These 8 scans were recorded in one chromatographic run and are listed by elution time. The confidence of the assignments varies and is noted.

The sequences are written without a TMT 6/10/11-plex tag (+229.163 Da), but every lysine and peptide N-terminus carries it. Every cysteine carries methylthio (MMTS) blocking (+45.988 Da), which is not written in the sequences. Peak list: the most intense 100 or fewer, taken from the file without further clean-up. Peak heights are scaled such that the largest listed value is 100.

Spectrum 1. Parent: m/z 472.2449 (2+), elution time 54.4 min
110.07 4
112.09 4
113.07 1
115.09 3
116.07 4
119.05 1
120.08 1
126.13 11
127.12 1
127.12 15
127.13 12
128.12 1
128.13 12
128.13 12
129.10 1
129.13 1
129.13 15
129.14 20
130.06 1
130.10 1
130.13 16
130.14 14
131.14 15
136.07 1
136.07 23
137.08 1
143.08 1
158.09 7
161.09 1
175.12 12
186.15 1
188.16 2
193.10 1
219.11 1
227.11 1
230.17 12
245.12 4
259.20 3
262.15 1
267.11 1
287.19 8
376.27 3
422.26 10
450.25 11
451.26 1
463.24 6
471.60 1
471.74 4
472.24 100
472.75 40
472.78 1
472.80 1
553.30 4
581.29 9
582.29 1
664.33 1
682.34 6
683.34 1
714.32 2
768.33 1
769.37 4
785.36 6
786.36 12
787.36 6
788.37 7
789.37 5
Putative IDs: not identified

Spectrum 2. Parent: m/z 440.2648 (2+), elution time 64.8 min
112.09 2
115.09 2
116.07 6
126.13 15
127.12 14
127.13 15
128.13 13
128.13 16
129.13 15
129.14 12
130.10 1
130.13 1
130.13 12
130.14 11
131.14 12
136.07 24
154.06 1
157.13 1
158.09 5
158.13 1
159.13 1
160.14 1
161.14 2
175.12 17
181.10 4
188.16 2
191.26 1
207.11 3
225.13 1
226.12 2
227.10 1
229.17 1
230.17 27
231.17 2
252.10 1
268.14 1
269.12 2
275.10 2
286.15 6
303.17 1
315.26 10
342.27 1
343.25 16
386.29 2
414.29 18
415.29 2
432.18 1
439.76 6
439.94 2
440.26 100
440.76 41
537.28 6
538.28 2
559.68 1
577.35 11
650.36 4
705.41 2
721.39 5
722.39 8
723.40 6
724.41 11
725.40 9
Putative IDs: not identified

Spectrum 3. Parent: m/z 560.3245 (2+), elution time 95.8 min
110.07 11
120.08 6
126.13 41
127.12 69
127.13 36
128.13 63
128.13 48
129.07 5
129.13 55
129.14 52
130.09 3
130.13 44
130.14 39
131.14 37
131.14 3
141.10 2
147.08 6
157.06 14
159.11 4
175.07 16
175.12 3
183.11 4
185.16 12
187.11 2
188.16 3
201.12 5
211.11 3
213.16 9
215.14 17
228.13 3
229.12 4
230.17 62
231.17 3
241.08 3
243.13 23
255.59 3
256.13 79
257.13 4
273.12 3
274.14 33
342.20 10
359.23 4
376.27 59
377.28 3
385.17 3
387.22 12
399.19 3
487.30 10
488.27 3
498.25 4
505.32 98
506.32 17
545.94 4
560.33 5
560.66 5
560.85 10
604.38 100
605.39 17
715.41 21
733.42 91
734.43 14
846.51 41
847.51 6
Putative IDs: no peptide assigned

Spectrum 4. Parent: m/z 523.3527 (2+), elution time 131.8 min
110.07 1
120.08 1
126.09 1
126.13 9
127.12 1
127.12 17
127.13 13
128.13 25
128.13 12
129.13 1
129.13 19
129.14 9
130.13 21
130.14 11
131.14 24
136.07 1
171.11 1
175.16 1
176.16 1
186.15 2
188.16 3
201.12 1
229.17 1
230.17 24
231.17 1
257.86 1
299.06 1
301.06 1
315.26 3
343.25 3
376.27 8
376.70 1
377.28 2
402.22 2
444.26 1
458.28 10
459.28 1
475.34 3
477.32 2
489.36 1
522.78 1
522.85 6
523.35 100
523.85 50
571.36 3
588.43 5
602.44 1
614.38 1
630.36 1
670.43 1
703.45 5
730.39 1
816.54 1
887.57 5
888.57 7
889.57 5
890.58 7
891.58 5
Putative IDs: unidentified

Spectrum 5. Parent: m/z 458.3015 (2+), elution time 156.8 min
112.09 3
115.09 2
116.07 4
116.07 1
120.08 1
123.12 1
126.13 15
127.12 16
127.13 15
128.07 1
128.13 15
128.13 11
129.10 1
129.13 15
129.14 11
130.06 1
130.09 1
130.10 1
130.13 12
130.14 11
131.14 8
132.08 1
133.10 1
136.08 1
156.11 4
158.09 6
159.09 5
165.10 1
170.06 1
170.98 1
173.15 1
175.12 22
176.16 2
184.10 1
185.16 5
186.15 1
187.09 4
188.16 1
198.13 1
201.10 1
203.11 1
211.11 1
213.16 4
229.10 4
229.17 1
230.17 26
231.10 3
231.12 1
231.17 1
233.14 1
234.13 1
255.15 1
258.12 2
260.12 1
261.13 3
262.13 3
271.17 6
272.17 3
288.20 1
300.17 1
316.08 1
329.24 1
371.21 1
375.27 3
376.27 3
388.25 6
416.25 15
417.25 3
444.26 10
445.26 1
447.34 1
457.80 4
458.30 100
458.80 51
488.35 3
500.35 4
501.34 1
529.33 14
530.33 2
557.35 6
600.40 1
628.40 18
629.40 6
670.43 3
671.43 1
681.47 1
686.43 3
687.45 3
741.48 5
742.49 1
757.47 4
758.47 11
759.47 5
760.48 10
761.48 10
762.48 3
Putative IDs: unassigned

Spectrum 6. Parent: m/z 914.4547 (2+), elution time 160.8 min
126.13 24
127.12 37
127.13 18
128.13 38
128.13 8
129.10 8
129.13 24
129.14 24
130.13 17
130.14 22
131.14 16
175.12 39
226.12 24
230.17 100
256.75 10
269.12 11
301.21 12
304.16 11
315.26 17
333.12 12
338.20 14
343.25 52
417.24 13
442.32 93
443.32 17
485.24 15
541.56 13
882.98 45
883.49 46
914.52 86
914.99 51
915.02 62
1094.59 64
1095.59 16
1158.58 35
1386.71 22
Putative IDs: not identified

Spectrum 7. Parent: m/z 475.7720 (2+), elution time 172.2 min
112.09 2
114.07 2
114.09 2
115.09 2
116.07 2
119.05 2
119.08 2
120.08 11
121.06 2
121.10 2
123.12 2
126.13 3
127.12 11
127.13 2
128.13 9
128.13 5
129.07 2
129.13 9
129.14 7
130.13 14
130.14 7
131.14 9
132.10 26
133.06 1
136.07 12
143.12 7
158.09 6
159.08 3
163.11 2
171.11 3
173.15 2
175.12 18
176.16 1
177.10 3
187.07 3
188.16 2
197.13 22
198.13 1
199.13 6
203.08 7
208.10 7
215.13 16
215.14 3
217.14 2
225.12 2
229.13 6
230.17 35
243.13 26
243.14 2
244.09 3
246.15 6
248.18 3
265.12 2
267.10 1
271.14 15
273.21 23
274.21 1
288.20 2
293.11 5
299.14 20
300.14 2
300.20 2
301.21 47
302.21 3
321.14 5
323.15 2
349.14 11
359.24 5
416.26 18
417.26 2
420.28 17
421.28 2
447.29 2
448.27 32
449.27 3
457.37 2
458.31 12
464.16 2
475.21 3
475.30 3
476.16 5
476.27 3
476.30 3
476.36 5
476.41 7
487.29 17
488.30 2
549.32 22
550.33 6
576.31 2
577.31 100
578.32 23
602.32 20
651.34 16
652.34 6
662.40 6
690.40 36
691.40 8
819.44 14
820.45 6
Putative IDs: no confident match

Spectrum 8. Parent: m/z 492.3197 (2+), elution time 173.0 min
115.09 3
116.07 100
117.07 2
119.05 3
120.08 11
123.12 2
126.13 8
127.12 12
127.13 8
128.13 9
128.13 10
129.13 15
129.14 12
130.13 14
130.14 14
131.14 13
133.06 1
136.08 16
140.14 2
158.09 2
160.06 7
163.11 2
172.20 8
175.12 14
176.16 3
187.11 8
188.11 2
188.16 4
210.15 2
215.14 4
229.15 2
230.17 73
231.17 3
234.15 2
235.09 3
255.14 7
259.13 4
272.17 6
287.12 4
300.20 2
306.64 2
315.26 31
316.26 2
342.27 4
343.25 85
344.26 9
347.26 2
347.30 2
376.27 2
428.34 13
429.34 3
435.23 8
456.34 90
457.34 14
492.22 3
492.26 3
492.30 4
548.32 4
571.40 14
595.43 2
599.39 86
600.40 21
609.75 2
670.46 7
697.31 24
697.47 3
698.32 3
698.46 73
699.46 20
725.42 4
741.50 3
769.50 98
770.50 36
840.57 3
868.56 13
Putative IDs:
- LLLLDAP [35%]
- something unlisted [65%]
Fragment assignments:
m/z 116.07: y1
m/z 117.07: y1+i
m/z 126.13: reporter
m/z 127.12: reporter
m/z 127.13: reporter
m/z 128.13: reporter
m/z 128.13: reporter
m/z 129.13: reporter
m/z 129.14: reporter
m/z 130.13: reporter
m/z 130.14: reporter
m/z 131.14: reporter
m/z 187.11: y2
m/z 188.11: y2+i
m/z 230.17: cleaved tag
m/z 231.17: cleaved tag+i
m/z 315.26: a1
m/z 316.26: a1+i
m/z 343.25: b1
m/z 344.26: b1+i
m/z 428.34: a2
m/z 429.34: a2+i
m/z 456.34: b2
m/z 457.34: b2+i
m/z 840.57: a6
m/z 868.56: b6

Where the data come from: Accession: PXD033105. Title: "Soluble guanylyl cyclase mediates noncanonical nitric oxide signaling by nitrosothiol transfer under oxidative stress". Species in the dataset: Mus musculus and Rattus norvegicus. Digest: trypsin. Run on Q Exactive HF.